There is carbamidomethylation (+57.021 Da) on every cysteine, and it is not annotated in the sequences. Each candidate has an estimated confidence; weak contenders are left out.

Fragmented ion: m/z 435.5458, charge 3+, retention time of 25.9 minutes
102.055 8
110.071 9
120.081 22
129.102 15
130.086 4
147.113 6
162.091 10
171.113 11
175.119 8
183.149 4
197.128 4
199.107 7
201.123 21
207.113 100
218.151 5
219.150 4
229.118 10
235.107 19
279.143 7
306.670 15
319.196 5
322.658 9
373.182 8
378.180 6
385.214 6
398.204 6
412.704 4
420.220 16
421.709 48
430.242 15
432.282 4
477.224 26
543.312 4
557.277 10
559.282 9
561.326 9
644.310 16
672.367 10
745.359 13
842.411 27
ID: SFVEPTSHGTSR
ID confidence: secure
Competing matches: none close
Formula: C55H85N17O20
Explained intensity: 74%
Bonds covered: 7 of 11
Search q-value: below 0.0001
Source protein: Carbon-monoxide dehydrogenase large subunit (RAM_15460, A0A9R0U8I4)
Position in protein: 306-317
Species: Amycolatopsis mediterranei
Observed mass: 1303.616 Da
Labelled peaks: a2 = 207.113, y8++ = 421.709, y8 = 842.411, y9-H2O++ = 477.224, imm. F = 120.081, internal VE-CO = 201.123, b2 = 235.107, y4 = 420.220, y6 = 644.310, y7 = 745.359, internal PT-CO = 171.113, y5 = 557.277, internal VE = 229.118, imm. H = 110.071, y6++ = 322.658, y1 = 175.119, y7++ = 373.182, imm. E = 102.055, internal PT = 199.107, y5++ = 279.143, y8-H2O++ = 412.704

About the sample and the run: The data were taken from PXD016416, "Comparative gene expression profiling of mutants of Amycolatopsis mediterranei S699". The biological material was derived from Amycolatopsis mediterranei S699. Recorded for this sample: material: cells. Proteins were digested with trypsin. MS instrument: Q Exactive.